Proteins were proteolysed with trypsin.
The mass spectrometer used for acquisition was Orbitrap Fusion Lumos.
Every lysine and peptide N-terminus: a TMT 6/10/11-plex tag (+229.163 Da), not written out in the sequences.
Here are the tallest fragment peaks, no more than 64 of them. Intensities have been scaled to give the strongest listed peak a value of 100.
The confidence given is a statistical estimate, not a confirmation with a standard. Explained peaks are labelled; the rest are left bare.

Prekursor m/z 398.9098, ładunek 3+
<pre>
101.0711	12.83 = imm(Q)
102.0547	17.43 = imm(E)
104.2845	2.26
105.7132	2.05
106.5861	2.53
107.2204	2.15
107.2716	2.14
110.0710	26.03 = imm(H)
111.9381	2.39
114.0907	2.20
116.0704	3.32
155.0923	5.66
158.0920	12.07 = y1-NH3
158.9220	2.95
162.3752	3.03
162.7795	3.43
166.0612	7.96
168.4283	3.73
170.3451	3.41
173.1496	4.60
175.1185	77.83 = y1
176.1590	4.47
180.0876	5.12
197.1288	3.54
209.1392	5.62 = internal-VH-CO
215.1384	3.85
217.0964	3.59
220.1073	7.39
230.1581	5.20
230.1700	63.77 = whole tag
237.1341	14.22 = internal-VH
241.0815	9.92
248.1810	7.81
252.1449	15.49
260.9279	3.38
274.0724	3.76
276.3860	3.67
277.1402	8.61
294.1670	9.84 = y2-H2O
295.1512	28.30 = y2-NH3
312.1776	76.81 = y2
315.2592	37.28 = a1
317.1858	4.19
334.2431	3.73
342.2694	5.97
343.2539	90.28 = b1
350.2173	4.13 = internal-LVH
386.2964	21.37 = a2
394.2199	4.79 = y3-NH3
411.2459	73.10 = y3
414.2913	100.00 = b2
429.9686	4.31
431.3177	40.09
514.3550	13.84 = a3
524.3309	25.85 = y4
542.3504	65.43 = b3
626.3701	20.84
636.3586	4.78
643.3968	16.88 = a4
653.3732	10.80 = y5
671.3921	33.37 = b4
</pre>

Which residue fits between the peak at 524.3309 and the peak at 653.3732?
The spacing of 129.0423 matches glutamate (E), whose residue mass is 129.0426.

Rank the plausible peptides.
LAQELVHR (99%)

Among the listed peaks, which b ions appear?
b1, b2, b3 and b4.

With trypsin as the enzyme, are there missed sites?
It has none.

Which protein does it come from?
glutathione transferase (LOC119877610, A0A8C0RRA9), residues 229 to 236 (other genes whose proteins hold it: 1).

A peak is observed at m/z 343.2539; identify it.
m/z 343.2539, ion b1, the first residue (L), charge 1+.